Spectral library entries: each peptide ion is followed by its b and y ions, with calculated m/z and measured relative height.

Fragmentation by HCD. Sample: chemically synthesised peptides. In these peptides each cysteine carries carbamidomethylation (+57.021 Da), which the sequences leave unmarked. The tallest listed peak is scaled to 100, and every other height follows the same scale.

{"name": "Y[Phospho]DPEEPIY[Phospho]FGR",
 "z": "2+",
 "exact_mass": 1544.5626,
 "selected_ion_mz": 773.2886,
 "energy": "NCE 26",
 "mz_array": [175.119,232.140,359.064,379.209,456.117,585.159,594.260,622.238,651.774,714.202,735.323,832.375,961.418,1090.460,1187.513],
 "intensity_array": [3,2,1,7,2,10,100,3,3,12,2,76,13,2,5],
 "assignment": ["y1","y2","b2","y3","b3","b4","y9^2+","y4","y10^2+","b5","y5","y6","y7","y8","y9"]}

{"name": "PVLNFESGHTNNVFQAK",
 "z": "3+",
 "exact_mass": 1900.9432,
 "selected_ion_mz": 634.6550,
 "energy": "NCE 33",
 "mz_array": [147.113,197.128,218.150,310.213,346.208,424.255,491.243,493.277,529.773,571.324,592.345,601.799,655.810,666.321,705.344,706.388,739.855,796.876,820.431,844.420,853.418,902.952,921.479,1058.538,1202.591,1331.634,1478.702],
 "intensity_array": [39,100,40,15,19,8,4,30,7,4,8,14,19,8,6,6,18,19,15,10,31,7,23,8,15,8,3],
 "assignment": ["y1","b2","y2","b3","y3","b4","b9^2+","y4","y9^2+","b5","y5","y11^2+","b12^2+","y12^2+","b13^2+","y6","y13^2+","y14^2+","y7","b8","y15^2+","y16^2+","y8","y9","y11","y12","y13"]}

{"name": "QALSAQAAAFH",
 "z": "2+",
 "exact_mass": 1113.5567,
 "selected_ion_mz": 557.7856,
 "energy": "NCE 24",
 "mz_array": [156.077,200.103,303.145,313.187,322.661,358.180,374.182,400.219,401.696,445.219,458.238,471.256,493.756,516.257,599.315,644.315,670.352,715.352,741.389,802.384,812.426,915.468,959.495,986.505],
 "intensity_array": [46,64,30,53,7,9,39,10,15,42,21,9,2,77,2,66,2,59,3,100,2,68,3,9],
 "assignment": ["y1","b2","y2","b3","y6^2+","y7^2+","y3","b4","y8^2+","y4","y9^2+","b5","y10^2+","y5","b6","y6","b7","y7","b8","y8","b9","y9","b10","y10"]}

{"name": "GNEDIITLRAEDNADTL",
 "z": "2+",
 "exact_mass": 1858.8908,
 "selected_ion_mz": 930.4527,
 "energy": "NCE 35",
 "mz_array": [132.102,172.072,233.150,301.114,348.177,416.141,529.225,642.309,743.357,1004.464,1012.542,1117.548,1212.622,1218.596,1327.649,1331.680,1441.692,1444.764,1512.729,1627.756],
 "intensity_array": [19,100,69,50,2,97,50,7,4,27,17,20,30,66,40,50,12,9,7,18],
 "assignment": ["y1","b2","y2","b3","y3","b4","b5","b6","b7","y9","b9","y10","b11","y11","b12","y12","b13","y13","b14","b15"]}

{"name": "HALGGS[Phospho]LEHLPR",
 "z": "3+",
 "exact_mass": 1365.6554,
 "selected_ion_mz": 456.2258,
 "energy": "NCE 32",
 "mz_array": [175.119,209.103,261.661,272.172,322.187,326.182,379.209,382.724,385.256,436.230,466.223,522.315,523.245,579.787,651.357,764.441,845.355],
 "intensity_array": [31,93,75,100,13,7,6,6,80,9,2,97,3,3,35,5,2],
 "assignment": ["y1","b2","y4^2+","y2","b3","y5^2+","b4","y6^2+","y3","b5","y7^2+","y4","y9^2+","y10^2+","y5","y6","b8"]}

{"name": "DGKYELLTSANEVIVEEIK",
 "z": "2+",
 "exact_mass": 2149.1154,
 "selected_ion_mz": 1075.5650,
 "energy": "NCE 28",
 "mz_array": [147.113,260.197,301.151,389.239,464.214,518.282,593.257,617.350,661.317,706.341,710.851,730.435,767.393,816.928,819.425,829.503,881.449,920.472,945.970,958.546,1007.504,1018.052,1072.589,1078.542,1143.626,1192.584,1230.658,1321.627,1331.705,1420.695,1444.789,1533.780,1557.873],
 "intensity_array": [10,24,24,18,41,46,69,45,6,90,6,31,10,3,100,16,6,47,9,11,20,35,36,11,43,4,74,5,90,7,34,3,9],
 "assignment": ["y1","y2","b3","y3","b4","y4","b5","y5","b12^2+","b6","b13^2+","y6","b14^2+","b15^2+","b7","y7","b16^2+","b8","b17^2+","y8","b9","y18^2+","y9","b10","y10","b11","y11","b12","y12","b13","y13","b14","y14"]}

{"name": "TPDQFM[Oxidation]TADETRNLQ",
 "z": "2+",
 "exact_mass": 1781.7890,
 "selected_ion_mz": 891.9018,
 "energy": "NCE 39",
 "mz_array": [147.076,199.108,260.160,314.135,374.203,442.193,530.305,589.262,631.352,736.297,760.395,841.378,875.422,946.459,1047.506,1194.542,1341.610,1469.669],
 "intensity_array": [29,48,9,72,4,48,24,12,89,2,100,4,48,77,87,11,7,2],
 "assignment": ["y1","b2","y2","b3","y3","b4","y4","b5","y5","b6","y6","y14^2+","y7","y8","y9","y10","y11","y12"]}

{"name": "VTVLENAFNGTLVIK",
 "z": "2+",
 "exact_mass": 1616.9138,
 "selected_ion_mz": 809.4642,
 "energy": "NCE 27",
 "mz_array": [147.113,201.123,260.197,300.192,359.265,413.276,472.349,542.318,603.330,630.419,656.361,659.872,709.406,727.398,744.461,891.530,962.567,1076.610,1205.652,1318.737,1417.805],
 "intensity_array": [25,36,36,27,19,21,12,10,6,24,10,8,12,16,40,80,48,84,100,62,14],
 "assignment": ["y1","b2","y2","b3","y3","b4","y4","b5","y11^2+","y6","b6","y12^2+","y13^2+","b7","y7","y8","y9","y10","y11","y12","y13"]}

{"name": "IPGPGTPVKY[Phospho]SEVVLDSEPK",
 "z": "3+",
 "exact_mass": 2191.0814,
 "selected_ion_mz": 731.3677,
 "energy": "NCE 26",
 "mz_array": [147.113,211.144,244.166,268.166,373.208,460.240,523.287,545.770,575.267,589.286,653.808,688.351,703.342,719.409,737.347,752.876,787.420,809.418,835.408,866.932,886.488,962.969,974.969,991.480,1015.531,1040.006],
 "intensity_array": [7,8,66,5,6,40,16,14,50,19,53,86,62,25,7,44,100,17,26,33,60,15,21,54,19,42],
 "assignment": ["y1","b2","y2","b3","y3","y4","b6","b10^2+","y5","b11^2+","b12^2+","y6","b13^2+","b8","y12^2+","b14^2+","y7","b15^2+","y14^2+","b16^2+","y8","y17^2+","b18^2+","y18^2+","y9","y19^2+"]}

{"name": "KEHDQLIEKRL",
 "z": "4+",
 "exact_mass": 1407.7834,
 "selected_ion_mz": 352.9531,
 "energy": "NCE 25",
 "mz_array": [132.102,198.106,208.653,255.619,273.174,288.203,319.648,329.716,338.870,376.190,384.556,386.258,395.204,416.298,427.570,450.287,507.801,545.341,576.330,638.289,658.425,751.373,771.509],
 "intensity_array": [2,6,10,13,6,26,9,21,4,26,13,27,4,69,36,18,41,100,3,6,27,7,7],
 "assignment": ["y1","b3^2+","y3^2+","b4^2+","y4^2+","y2","b5^2+","y5^2+","y8^3+","b6^2+","y9^3+","y6^2+","b3","y3","y10^3+","y7^2+","y8^2+","y4","y9^2+","b5","y5","b6","y6"]}

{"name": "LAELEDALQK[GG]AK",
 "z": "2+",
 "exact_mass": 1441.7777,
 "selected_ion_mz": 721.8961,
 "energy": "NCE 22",
 "mz_array": [147.113,185.128,218.150,314.171,427.255,460.288,556.298,565.314,588.346,629.836,665.354,671.325,701.430,742.362,772.468,855.446,887.495,983.504,1016.537,1129.621,1225.642,1258.664,1296.679],
 "intensity_array": [25,31,24,74,29,34,29,17,55,78,53,22,37,25,41,25,89,16,100,46,16,16,29],
 "assignment": ["y1","b2","y2","b3","b4","y3","b5","y9^2+","y4","y10^2+","y11^2+","b6","y5","b7","y6","b8","y7","b9","y8","y9","b10","y10","b11"]}